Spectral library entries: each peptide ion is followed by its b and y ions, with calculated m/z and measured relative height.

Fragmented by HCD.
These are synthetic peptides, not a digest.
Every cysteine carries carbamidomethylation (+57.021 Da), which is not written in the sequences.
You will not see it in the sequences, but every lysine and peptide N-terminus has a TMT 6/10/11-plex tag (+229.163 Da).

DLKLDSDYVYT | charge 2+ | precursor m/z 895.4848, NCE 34
283.129[4](y2+) 345.197[7](b1+) 458.281[2](b2+) 522.329[31](b5++) 565.845[2](b6++) 623.358[100](b7++)
704.890[38](b8++) 754.424[19](b9++) 815.539[1](b3+) 835.956[5](b10++) 1043.650[1](b5+) 1245.709[3](b7+)
1408.772[2](b8+)

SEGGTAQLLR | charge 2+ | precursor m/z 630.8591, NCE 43
175.119[100](y1+) 288.203[11](y2+) 317.202[17](b1+) 401.287[8](y3+) 446.245[22](b2+) 503.266[9](b3+)
529.346[7](y4+) 560.288[20](b4+) 600.383[9](y5+) 661.335[63](b5+) 701.430[2](y6+) 732.373[56](b6+)
758.452[4](y7+) 815.473[37](y8+) 860.431[68](b7+) 944.516[12](y9+) 973.515[9](b8+)

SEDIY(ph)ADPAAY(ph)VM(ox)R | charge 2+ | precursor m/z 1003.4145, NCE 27
175.119[15](y1+) 317.202[5](b1+) 322.154[4](y2+) 421.223[4](y3+) 446.245[11](b2+) 561.272[26](b3+)
664.252[3](y4+) 674.356[10](b4+) 735.290[5](y5+) 903.379[99](y7+) 917.385[6](b5+) 988.423[7](b6+)
1018.406[4](y8+) 1089.443[4](y9+) 1103.450[100](b7+) 1271.539[4](b9+) 1342.577[3](b10+) 1445.557[6](y11+)
1560.584[3](y12+)

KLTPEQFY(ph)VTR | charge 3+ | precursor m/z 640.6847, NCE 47
175.119[100](y1+) 276.167[29](y2+) 294.218[90](b1++) 350.760[47](b2++) 375.235[17](y3+) 401.284[75](b3++)
449.810[1](b4++) 514.331[58](b5++) 578.361[57](b6++) 587.428[29](b1+) 618.265[12](y4+) 651.895[10](b7++)
700.512[11](b2+) 765.333[12](y5+) 801.560[9](b3+) 1027.655[5](b5+) 1119.487[13](y8+) 1155.714[2](b6+)
1333.619[2](y10+)

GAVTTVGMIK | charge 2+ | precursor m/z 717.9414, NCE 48
287.192[56](b1+) 358.229[100](b2+) 376.276[42](y1+) 457.297[47](b3+) 489.360[14](y2+) 558.345[31](b4+)
620.400[4](y3+) 659.393[20](b5+) 677.422[10](y4+) 758.461[6](b6+) 776.490[3](y5+) 815.482[16](b7+)
877.538[2](y6+) 946.523[2](b8+)